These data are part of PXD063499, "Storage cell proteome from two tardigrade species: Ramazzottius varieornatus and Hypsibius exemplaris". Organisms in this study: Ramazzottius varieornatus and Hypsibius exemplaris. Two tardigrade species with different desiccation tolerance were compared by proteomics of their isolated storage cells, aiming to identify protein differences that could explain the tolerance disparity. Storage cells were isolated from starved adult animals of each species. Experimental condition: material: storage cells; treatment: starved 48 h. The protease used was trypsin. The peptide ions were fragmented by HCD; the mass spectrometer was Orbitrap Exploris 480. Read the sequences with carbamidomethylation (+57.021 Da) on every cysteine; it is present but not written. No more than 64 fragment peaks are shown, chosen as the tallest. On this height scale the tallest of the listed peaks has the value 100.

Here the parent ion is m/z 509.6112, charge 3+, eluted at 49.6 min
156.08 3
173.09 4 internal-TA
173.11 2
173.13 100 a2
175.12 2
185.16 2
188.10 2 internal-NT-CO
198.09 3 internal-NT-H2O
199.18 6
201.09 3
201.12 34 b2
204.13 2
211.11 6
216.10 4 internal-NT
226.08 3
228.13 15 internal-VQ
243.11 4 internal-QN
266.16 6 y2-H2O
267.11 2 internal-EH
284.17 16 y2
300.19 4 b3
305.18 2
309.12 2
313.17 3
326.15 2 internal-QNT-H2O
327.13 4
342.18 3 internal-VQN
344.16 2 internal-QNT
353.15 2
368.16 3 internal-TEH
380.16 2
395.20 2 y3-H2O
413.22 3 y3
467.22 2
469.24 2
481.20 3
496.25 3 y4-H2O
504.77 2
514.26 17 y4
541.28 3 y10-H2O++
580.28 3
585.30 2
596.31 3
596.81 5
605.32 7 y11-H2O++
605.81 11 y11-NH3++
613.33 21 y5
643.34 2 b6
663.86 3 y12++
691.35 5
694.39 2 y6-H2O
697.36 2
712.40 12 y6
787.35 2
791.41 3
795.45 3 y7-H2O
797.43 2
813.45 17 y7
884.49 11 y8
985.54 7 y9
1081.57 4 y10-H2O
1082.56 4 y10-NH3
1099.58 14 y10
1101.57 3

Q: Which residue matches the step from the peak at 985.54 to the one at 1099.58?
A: Observed difference: 114.04. Matching residue: asparagine (N). Residue mass: 114.04.

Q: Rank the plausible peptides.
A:
1) SLVQNTATVVTEHK (0.99)

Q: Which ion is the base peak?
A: The ion at m/z 173.13 is a2, corresponding to the first 2 residues (SL), charge 1+, minus CO.

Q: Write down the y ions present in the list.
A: y2, y3, y4, y5, y6, y7, y8, y9, y10 and y12.